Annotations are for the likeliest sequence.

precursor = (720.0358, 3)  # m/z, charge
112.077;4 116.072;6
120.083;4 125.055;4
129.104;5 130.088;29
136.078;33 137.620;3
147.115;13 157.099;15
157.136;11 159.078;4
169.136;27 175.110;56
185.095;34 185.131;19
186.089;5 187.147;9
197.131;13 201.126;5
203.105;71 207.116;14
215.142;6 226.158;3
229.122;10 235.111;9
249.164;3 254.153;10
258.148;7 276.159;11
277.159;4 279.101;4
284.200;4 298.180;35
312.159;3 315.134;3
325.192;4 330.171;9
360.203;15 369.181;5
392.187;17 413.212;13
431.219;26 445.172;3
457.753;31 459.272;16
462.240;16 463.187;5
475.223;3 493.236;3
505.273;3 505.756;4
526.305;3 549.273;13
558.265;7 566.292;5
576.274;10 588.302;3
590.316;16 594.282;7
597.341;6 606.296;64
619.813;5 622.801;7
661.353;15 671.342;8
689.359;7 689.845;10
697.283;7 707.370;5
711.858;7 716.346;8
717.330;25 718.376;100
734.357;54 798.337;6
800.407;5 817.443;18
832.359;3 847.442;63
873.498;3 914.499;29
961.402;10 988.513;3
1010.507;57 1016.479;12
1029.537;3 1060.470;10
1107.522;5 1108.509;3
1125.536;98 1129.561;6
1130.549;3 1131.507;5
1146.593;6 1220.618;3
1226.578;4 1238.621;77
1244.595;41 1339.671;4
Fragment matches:
360.20	y(3) +GQR
459.27	y(4) +V
590.32	y(5) +M
661.35	y(6) +A
718.38	y(7) +G
817.44	y(8) +V
914.50	y(9) +P
457.75	y(9)^2
185.13	b(2) +IA
284.20	b(3) +V
800.41	b(7)
1016.48	b(9) +TD
1129.56	b(10) +L
1244.60	b(11) +D
622.80	b(11)^2
671.34	y(13)-NH3^2
1226.58	b(11)-H2O
711.86	b(13)-H2O^2
157.14	a(2)
254.15	int(PVG)
312.16	int(DPV)
325.19	int(PVGA)
330.17	int(TDL)
369.18	int(DPVG)
136.08	Y immonium
Top candidate: IAVYTHDTDLDPVGAMVGQR, almost certain
Modifications: none
Chemical formula: C93H148N26O31S
Calculated monoisotopic mass: 2157.0525 Da
Precursor error: +15.3 ppm
Intensity explained: 28%
Backbone bonds with an ion: 12 of 19
Looks chimeric with: TTLDYLQGSWEK, charge 2, m/z 720.86; its peaks: y(1) 147.12, b(2) 203.11, y(2) 276.16, b(4) 431.22, y(3) 462.24, y(4) 549.27, b(5) 594.28, y(5) 606.30, b(6) 707.37, y(6) 734.36, y(7) 847.44, y(8) 1010.51, y(9) 1125.54, y(10) 1238.62, y(11) 1339.67

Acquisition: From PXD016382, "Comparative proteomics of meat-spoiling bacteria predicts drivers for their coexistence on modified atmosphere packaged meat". Experimental condition: material: bacterial cells; medium: meat simulation medium; time: exponential growth phase. Cleaved with trypsin. MS2 spectra: HCD, acquired on Q Exactive HF-X.